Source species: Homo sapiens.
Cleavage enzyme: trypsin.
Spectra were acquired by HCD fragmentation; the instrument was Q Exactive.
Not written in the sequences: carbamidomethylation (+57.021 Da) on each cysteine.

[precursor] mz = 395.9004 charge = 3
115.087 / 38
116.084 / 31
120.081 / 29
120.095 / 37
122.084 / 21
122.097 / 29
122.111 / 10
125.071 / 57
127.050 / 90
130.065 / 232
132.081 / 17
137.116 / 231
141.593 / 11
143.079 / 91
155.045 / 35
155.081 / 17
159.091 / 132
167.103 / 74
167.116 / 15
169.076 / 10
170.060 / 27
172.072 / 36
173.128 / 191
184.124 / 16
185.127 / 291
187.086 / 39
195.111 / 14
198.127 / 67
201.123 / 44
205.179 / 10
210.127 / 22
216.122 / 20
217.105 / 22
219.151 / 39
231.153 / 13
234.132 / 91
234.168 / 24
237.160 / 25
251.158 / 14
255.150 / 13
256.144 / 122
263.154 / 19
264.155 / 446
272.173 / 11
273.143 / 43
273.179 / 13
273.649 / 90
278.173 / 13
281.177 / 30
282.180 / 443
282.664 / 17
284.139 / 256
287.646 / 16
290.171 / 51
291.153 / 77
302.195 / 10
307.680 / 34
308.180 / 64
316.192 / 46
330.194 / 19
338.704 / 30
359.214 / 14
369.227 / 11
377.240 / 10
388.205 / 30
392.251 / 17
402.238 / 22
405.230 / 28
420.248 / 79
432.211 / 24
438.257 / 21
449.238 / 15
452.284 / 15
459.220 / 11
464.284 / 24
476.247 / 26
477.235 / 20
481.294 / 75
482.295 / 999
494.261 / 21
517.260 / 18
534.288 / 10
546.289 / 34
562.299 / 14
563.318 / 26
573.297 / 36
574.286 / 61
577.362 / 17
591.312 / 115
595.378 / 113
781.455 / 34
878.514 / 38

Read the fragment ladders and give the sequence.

The precursor appears at m/z 395.9004 with charge 3+; its neutral mass is 1184.679 Da.

Reading the y ions from the C-terminus, with water plus a proton (19.018) as the start:
y1 185.127: +166.109 = R(+10.01)
y2 282.180: +97.053 = P
y4 482.295: +200.115 = a gap (could be L/I + S, or T + V, in either order)
y5 595.378: +113.083 = L/I
y6 781.455: +186.077 = W
y7 878.514: +97.059 = P
From the end of the y ladder to the whole peptide (MH+): 307.17 = a stretch that the mass alone does not identify

In the b series, reading runs from the N-terminus and begins at a proton (1.007):
b2 172.072: +171.065 = a gap (could be G + N, in either order)
b3 308.180: +136.108 = K(+8.01)
b4 405.230: +97.050 = P
b5 591.312: +186.082 = W

Putting the steps together: <171.065>K(+8)PWL<200.115>PR(+10). This is not a full sequence. L stands for leucine or isoleucine, which have the same mass.

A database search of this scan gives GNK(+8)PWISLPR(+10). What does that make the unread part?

GN accounts for the 171.065 gap (calc. 171.064).
SL accounts for the 200.115 gap (calc. 200.116).
Whole peptide: calculated 1184.678 Da, measured 1184.679.

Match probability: 0.99
Annotated peaks: y2++ at 141.59 | b2-NH3+ at 155.05 | immonium W at 159.09 | y1-H2O+ at 167.12 | b2+ at 172.07 | IS-CO internal at 173.13 | y1+ at 185.13 | IS internal at 201.12 | K(+8)P internal at 234.17 | NK(+8) internal at 251.16 | PW-CO internal at 256.14 | y2+ at 282.18 | PW internal at 284.14 | b5-NH3++ at 287.65 | b3-H2O+ at 290.17 | b3-NH3+ at 291.15 | b3+ at 308.18 | a4+ at 377.24 | b4-NH3+ at 388.21 | b4+ at 405.23 | K(+8)PW internal at 420.25 | y4-H2O+ at 464.28 | y4+ at 482.30 | NK(+8)PW internal at 534.29 | a5+ at 563.32 | b5-H2O+ at 573.30 | b5-NH3+ at 574.29 | y5-H2O+ at 577.36 | b5+ at 591.31 | y5+ at 595.38 | y6+ at 781.46 | y7+ at 878.51